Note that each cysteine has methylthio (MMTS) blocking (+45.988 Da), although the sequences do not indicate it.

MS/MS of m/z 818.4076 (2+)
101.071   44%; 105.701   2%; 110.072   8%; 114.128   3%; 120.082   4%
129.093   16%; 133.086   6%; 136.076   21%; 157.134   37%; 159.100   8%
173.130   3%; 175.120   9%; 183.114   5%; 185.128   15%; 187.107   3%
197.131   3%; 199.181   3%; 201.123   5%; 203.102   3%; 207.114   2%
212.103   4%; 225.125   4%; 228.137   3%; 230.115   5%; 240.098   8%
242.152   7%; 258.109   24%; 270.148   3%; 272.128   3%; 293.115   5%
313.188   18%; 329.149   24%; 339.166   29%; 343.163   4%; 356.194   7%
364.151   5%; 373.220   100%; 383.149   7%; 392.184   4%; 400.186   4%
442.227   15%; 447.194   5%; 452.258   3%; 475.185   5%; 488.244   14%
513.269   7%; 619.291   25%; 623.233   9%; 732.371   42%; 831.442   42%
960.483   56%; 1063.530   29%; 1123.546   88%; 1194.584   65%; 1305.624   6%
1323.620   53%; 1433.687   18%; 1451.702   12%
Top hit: AIQEAYEVLMDPTR
Reliability: almost certain
Error: +2.0 ppm | Intensity explained: 78% | Bonds covered: 11 of 13 | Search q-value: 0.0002 | Neutral mass: 1634.801 Da | Order not fixed by the main ion series: A1-I2, P12-T13
Peak labels: 175.120 y1; 373.220 y3; 488.244 y4; 619.291 y5; 732.371 y6; 831.442 y7; 960.483 y8; 1123.546 y9; 1194.584 y10; 1323.620 y11; 1451.702 y12; 185.128 b2; 313.188 b3; 442.227 b4; 513.269 b5; 356.194 y3-NH3; 1305.624 y11-H2O; 1433.687 y12-H2O; 157.134 a2; 230.115 internal QE-CO; 240.098 internal QE-H2O; 242.152 internal IQ; 258.109 internal QE; 293.115 internal YE; 364.151 internal EAY; 392.184 internal YEV; 101.071 Q immonium; 136.076 Y immonium

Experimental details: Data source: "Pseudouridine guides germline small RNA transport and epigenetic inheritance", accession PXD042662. Sampled organism(s): Arabidopsis thaliana. Anti-GFP magnetic bead co-IP from GFP-NHP2 or Col-0 tissue; in-solution trypsin digestion (TCEP, MMTS); Evosep One 88 min gradient on C18 column; Orbitrap Exploris 480, positive mode DDA, HCD. Experimental condition: extract: anti-GFP immunoprecipitation. Cleaved with trypsin. Source instrument: Orbitrap Exploris 480.